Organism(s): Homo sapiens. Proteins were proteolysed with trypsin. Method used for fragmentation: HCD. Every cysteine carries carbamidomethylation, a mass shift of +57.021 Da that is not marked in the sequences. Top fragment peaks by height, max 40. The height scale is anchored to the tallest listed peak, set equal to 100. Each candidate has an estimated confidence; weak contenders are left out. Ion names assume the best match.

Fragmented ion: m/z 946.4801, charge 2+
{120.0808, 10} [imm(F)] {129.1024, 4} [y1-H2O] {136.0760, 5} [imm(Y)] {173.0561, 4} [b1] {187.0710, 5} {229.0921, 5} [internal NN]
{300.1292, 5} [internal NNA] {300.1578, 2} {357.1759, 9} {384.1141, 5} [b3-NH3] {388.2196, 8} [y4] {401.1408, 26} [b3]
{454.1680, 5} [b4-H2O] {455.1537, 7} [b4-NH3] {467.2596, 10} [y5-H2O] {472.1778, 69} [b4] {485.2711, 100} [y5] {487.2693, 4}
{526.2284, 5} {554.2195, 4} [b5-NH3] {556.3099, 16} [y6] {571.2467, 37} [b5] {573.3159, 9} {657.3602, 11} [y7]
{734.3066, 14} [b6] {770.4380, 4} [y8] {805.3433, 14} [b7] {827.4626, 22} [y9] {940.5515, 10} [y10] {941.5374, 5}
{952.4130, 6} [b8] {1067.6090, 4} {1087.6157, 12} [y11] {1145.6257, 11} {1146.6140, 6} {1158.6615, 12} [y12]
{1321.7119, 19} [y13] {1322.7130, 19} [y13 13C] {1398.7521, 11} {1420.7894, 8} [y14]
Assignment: [+43.0058]-ENNAVYAFLGLTAPPGSK
Est. probability: 0.99
Mods: carbamylation on the N-terminus | Chemical formula: C85H130N22O27 | Error: -1.0 ppm | Intensity explained: 87% | From protein: Adapter SH3BGRL (SH3BGRL, O75368) | Location: 87-104 | Species: Homo sapiens | Order not shown by the fragments: P15-K18